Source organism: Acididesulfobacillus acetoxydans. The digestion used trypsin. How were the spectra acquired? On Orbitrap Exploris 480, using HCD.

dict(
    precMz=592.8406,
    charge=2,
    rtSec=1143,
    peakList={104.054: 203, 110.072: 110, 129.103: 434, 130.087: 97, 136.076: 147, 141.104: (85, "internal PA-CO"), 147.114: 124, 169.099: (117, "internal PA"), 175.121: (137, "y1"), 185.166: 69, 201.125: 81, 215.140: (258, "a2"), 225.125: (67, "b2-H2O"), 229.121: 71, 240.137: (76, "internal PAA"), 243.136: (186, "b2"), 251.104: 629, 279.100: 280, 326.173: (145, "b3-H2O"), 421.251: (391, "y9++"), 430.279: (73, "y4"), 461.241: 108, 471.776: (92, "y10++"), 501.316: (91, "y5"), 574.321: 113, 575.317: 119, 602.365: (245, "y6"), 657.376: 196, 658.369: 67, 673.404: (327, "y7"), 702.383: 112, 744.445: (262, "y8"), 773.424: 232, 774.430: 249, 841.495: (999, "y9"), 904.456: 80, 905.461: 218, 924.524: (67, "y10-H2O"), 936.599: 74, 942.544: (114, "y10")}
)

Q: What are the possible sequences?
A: ELTPAATAALAR
Match confidence: almost certain, 99%